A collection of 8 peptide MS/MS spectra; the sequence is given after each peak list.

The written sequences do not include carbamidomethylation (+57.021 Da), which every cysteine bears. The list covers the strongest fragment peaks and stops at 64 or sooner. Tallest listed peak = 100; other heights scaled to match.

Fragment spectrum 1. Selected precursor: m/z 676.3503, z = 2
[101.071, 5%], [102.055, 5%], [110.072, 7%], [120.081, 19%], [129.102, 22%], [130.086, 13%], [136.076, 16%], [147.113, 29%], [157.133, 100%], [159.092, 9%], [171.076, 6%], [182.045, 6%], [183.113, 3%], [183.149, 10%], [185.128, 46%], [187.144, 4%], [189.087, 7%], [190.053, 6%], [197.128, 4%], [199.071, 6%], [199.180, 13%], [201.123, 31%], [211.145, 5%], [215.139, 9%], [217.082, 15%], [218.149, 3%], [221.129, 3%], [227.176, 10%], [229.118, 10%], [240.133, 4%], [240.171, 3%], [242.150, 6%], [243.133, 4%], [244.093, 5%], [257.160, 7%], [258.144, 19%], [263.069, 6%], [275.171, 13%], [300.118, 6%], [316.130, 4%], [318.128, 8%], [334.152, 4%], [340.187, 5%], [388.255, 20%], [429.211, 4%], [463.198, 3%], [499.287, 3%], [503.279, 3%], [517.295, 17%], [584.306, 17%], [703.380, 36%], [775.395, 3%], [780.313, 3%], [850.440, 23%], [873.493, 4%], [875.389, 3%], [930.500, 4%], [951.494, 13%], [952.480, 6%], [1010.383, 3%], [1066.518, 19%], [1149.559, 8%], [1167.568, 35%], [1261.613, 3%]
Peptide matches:
* ALTDTFWELQK (99%)
Backbone bonds with an ion: 9 of 10 | From protein: Tripeptidyl-peptidase 2 (tpp2, R4GDQ0) | Protein positions: 1176-1186
Annotation:
* 101.071 = Q immonium
* 102.055 = E immonium
* 120.081 = F immonium
* 129.102 = y1-18
* 130.086 = y1-17
* 147.113 = y1
* 157.133 = a2
* 159.092 = W immonium
* 185.128 = b2
* 187.144 = LT-28 internal
* 189.087 = TD-28 internal
* 197.128 = LT-18 internal
* 199.071 = TD-18 internal
* 215.139 = LT internal
* 217.082 = TD internal
* 242.150 = LQ internal
* 243.133 = EL internal
* 257.160 = y2-18
* 258.144 = y2-17
* 275.171 = y2
* 300.118 = TDT-18 internal
* 316.130 = WE internal
* 318.128 = TDT internal
* 334.152 = FW internal
* 388.255 = y3
* 429.211 = WEL internal
* 463.198 = FWE internal
* 499.287 = y4-18
* 517.295 = y4
* 703.380 = y5
* 850.440 = y6
* 951.494 = y7
* 1066.518 = y8
* 1149.559 = y9-18
* 1167.568 = y9

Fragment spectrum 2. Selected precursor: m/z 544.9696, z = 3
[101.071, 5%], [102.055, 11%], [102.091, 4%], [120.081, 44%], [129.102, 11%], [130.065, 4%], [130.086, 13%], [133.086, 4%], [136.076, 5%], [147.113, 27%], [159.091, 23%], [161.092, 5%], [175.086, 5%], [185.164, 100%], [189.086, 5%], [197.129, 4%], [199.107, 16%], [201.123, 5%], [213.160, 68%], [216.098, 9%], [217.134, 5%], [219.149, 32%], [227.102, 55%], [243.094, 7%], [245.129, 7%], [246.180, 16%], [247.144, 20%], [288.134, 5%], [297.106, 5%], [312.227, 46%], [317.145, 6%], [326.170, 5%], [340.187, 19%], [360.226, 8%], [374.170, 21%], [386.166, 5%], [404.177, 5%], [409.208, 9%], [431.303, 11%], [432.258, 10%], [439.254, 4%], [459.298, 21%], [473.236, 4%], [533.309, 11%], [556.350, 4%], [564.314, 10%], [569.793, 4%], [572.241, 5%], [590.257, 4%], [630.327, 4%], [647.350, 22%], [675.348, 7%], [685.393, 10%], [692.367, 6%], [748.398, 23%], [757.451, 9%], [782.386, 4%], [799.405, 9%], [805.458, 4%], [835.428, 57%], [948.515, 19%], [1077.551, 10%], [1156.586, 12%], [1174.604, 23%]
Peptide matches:
* VIVFPELSTNTWVK (99%)
Backbone bonds with an ion: 12 of 13 | From protein: Pentraxin family member (apcs, A0A8M1Q134) | Protein positions: 31-44
Annotation:
* 102.055 = E immonium
* 120.081 = F immonium
* 129.102 = y1-18
* 130.086 = y1-17
* 147.113 = y1
* 159.091 = W immonium
* 161.092 = ST-28 internal
* 185.164 = a2
* 189.086 = ST internal
* 199.107 = PE-28 internal
* 201.123 = LS internal
* 213.160 = b2
* 216.098 = TN internal
* 217.134 = FP-28 internal
* 219.149 = VF-28 internal
* 227.102 = PE internal
* 245.129 = FP internal
* 246.180 = y2
* 247.144 = VF internal
* 288.134 = TW internal
* 312.227 = b3
* 317.145 = TNT internal
* 340.187 = PEL internal
* 360.226 = IVF internal
* 374.170 = FPE internal
* 404.177 = STNT internal
* 409.208 = y7-18(2+)
* 431.303 = a4
* 432.258 = y3
* 459.298 = b4
* 473.236 = VFPE internal
* 533.309 = y4
* 556.350 = b5
* 630.327 = y5-17
* 647.350 = y5
* 685.393 = b6
* 748.398 = y6
* 835.428 = y7
* 948.515 = y8
* 1077.551 = y9
* 1156.586 = y10-18
* 1174.604 = y10

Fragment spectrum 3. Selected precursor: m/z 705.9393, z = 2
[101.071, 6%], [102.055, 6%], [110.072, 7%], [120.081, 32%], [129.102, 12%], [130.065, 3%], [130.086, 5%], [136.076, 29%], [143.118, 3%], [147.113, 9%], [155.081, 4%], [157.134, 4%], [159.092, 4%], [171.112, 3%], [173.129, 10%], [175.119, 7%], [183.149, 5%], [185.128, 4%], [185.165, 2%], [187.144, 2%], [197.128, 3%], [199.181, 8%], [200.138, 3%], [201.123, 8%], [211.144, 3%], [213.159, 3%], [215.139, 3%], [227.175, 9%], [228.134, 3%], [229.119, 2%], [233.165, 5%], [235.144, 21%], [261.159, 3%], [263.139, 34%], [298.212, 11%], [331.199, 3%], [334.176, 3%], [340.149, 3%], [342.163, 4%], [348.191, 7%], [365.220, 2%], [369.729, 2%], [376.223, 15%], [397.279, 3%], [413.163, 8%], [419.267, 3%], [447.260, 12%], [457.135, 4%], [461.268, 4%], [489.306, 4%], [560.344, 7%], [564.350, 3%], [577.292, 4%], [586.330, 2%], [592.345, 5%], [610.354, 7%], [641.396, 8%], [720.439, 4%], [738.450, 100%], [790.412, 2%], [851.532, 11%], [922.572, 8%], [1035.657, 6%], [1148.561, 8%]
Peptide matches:
* YVILAIPPGLNLK (99%)
Backbone bonds with an ion: 7 of 12 | From protein: Amine oxidase [flavin-containing] (mao, Q6NSN2) | Protein positions: 260-272
Annotation:
* 129.102 = y1-18
* 130.086 = y1-17
* 136.076 = Y immonium
* 143.118 = GL-28 internal
* 147.113 = y1
* 155.081 = PG internal
* 157.134 = LA-28 internal
* 171.112 = GL internal
* 183.149 = IP-28 internal
* 185.128 = LA internal
* 185.165 = VI-28 internal
* 199.181 = IL-28 internal
* 200.138 = LN-28 internal
* 211.144 = IP internal
* 213.159 = VI internal
* 227.175 = IL internal
* 228.134 = LN internal
* 235.144 = a2
* 263.139 = b2
* 298.212 = ILA internal
* 365.220 = IPPG internal
* 369.729 = y7(2+)
* 376.223 = b3
* 397.279 = VILA internal
* 489.306 = b4
* 560.344 = b5
* 592.345 = PPGLNL internal
* 641.396 = y6
* 738.450 = y7
* 851.532 = y8
* 922.572 = y9
* 1035.657 = y10

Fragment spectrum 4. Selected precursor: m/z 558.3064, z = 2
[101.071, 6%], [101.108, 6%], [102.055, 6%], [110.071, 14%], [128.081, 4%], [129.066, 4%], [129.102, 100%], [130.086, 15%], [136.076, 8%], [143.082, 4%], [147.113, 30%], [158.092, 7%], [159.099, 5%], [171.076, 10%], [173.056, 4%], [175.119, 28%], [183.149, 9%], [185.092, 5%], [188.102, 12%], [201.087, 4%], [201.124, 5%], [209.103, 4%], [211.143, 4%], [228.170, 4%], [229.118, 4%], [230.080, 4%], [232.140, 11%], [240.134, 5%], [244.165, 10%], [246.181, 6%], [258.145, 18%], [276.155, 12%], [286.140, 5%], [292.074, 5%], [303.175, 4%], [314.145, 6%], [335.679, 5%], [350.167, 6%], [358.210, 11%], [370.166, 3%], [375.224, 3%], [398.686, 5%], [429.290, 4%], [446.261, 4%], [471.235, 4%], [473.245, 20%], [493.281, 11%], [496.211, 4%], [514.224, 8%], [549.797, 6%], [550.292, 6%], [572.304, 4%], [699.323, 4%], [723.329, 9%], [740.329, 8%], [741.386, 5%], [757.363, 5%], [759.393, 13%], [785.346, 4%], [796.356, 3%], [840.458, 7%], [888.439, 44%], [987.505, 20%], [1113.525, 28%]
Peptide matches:
* KVEANQAVEK (99%)
Backbone bonds with an ion: 7 of 9 | From protein: S100 calcium-binding protein U (s100u, A5WW31)
Annotation:
* 101.071 = Q immonium
* 101.108 = a1
* 102.055 = E immonium
* 129.102 = y1-18
* 130.086 = y1-17
* 147.113 = y1
* 211.143 = b2-17
* 228.170 = b2
* 258.145 = y2-18
* 276.155 = y2
* 314.145 = ANQ internal
* 335.679 = b6(2+)
* 375.224 = y3
* 446.261 = y4
* 549.797 = parent-17(2+)
* 741.386 = b7
* 759.393 = y7
* 840.458 = b8
* 888.439 = y8
* 987.505 = y9

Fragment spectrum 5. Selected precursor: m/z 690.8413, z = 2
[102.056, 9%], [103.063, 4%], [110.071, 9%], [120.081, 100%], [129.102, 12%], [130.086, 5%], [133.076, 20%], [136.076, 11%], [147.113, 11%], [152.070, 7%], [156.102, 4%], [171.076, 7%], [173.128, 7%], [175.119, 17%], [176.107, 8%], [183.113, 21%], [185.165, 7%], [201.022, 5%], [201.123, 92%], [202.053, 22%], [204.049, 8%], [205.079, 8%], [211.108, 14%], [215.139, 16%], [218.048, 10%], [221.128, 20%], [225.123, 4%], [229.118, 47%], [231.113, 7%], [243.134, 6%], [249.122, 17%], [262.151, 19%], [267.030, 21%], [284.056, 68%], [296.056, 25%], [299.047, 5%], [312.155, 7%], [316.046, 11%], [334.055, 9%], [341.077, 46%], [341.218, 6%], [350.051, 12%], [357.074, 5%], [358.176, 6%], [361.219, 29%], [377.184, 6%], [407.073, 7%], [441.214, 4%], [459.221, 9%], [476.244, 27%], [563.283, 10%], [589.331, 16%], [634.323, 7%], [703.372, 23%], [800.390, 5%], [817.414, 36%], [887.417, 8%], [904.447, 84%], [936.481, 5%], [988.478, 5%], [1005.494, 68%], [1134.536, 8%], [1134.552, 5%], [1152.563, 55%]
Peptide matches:
* EVFTSNNIDVSR (99%)
Backbone bonds with an ion: 10 of 11 | From protein: Apolipoprotein D (apoda.1, F1R0I2) | Protein positions: 161-172
Annotation:
* 102.056 = a1
* 120.081 = F immonium
* 175.119 = y1
* 201.123 = a2
* 211.108 = b2-18
* 221.128 = FT-28 internal
* 229.118 = b2
* 231.113 = FT-18 internal
* 249.122 = FT internal
* 262.151 = y2
* 358.176 = b3-18
* 361.219 = y3
* 459.221 = b4-18
* 476.244 = y4
* 589.331 = y5
* 703.372 = y6
* 800.390 = y7-17
* 817.414 = y7
* 887.417 = b8-18
* 904.447 = y8
* 1005.494 = y9
* 1134.552 = y10-18
* 1152.563 = y10

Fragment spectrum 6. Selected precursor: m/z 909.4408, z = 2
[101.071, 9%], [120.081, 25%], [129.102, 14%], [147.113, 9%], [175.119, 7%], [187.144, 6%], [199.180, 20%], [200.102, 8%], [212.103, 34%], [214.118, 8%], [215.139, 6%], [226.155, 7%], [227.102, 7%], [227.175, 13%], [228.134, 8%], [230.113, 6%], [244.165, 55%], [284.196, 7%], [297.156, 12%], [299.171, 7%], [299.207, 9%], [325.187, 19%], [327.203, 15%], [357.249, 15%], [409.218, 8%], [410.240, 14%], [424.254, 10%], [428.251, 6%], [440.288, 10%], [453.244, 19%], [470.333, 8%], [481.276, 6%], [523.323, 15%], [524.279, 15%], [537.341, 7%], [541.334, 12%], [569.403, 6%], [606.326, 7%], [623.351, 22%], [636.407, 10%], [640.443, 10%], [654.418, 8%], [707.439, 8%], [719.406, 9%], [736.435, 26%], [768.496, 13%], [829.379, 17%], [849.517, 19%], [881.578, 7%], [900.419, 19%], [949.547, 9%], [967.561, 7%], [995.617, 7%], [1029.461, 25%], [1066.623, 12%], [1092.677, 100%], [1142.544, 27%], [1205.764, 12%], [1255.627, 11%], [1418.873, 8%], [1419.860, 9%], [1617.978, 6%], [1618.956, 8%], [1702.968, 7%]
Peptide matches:
* EGFTQLLEAGFTDSFR (90%)
Backbone bonds with an ion: 7 of 15 | From protein: DNA repair nuclease APEX1 (apex1, A0MTA1) | Protein positions: 231-246
Annotation:
* 101.071 = Q immonium
* 120.081 = F immonium
* 175.119 = y1
* 409.218 = y3
* 829.379 = y7
* 900.419 = y8
* 1029.461 = y9
* 1142.544 = y10
* 1255.627 = y11

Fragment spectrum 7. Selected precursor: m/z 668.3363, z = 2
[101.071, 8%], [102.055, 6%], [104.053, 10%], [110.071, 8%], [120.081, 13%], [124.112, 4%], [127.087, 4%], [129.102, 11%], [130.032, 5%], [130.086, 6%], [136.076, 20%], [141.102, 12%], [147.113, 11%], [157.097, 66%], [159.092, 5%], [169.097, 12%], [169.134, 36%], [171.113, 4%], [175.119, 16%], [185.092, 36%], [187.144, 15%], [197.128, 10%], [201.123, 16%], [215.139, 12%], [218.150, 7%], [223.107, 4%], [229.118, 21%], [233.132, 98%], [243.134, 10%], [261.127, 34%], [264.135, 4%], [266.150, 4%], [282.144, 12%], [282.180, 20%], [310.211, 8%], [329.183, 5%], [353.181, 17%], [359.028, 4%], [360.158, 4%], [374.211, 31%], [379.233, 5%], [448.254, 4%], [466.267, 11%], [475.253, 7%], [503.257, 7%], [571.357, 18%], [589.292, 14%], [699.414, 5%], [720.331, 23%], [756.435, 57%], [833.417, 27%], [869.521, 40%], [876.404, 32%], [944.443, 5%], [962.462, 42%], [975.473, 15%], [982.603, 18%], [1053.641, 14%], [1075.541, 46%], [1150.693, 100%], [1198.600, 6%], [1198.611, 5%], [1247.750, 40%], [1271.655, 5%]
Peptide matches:
* M(ox)ILEIMNQEAK (99%)
Backbone bonds with an ion: 8 of 10 | From protein: Insulin-like growth factor 2 mRNA-binding protein 1 (igf2bp1, Q08CK7) | Protein positions: 262-272
Annotation:
* 101.071 = Q immonium
* 102.055 = E immonium
* 104.053 = M immonium
* 129.102 = y1-18
* 130.086 = y1-17
* 147.113 = y1
* 197.128 = b2-64
* 201.123 = y2-17
* 218.150 = y2
* 233.132 = a2
* 261.127 = b2
* 310.211 = b3-64
* 329.183 = y3-18
* 374.211 = b3
* 475.253 = y4
* 503.257 = b4
* 589.292 = y5
* 720.331 = y6
* 833.417 = y7
* 944.443 = y8-18
* 962.462 = y8
* 1075.541 = y9

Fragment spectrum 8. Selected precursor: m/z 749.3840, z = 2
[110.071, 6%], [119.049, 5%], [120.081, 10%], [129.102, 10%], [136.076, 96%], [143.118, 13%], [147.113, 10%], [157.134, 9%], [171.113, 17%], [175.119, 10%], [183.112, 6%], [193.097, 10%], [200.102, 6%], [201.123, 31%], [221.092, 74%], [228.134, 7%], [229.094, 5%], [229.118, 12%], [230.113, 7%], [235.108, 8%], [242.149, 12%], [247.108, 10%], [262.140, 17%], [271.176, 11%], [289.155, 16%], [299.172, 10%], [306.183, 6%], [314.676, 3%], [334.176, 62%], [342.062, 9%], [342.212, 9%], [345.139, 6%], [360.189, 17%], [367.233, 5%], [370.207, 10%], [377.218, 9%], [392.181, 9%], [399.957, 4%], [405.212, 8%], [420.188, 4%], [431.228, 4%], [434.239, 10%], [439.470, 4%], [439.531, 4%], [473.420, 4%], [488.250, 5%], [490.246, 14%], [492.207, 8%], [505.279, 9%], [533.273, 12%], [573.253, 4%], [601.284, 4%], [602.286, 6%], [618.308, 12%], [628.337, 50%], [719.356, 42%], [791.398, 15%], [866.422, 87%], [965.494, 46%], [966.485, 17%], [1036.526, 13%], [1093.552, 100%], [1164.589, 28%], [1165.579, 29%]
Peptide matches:
* YGLAGAVFTQDIDK (99%)
Backbone bonds with an ion: 11 of 13 | From protein: aldehyde dehydrogenase (NAD(+)) (aldh2.2, Q6TH48) | Protein positions: 441-454
Annotation:
* 120.081 = F immonium
* 129.102 = y1-18
* 136.076 = Y immonium
* 143.118 = GL-28 internal
* 147.113 = y1
* 171.113 = GL internal
* 193.097 = a2
* 200.102 = AGA internal
* 201.123 = DI-28 internal
* 221.092 = b2
* 228.134 = GAV internal
* 229.118 = DI internal
* 230.113 = TQ internal
* 242.149 = GLA internal
* 262.140 = y2
* 299.172 = GLAG internal
* 306.183 = a3
* 334.176 = b3
* 345.139 = TQD internal
* 377.218 = a4
* 405.212 = b4
* 490.246 = y4
* 492.207 = FTQD internal
* 505.279 = a6
* 533.273 = b6
* 601.284 = y5-17
* 618.308 = y5
* 719.356 = y6
* 866.422 = y7
* 965.494 = y8
* 1036.526 = y9
* 1093.552 = y10
* 1164.589 = y11

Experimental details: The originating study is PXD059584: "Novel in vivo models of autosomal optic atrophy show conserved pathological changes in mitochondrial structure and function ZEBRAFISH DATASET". Species sampled: Danio rerio. The study tests how loss of Opa1, the gene behind autosomal optic atrophy, affects mitochondrial proteins in vivo, using zebrafish opa1 crispant larvae. Heads of opa1 crispant and buffer-injected control larvae at about 123 hours post fertilisation were compared by label-free proteomics. Peptides were generated by digestion with trypsin. The peptides were measured on Q Exactive. Fragments with a clear isotope pattern were recalculated as singly charged ions.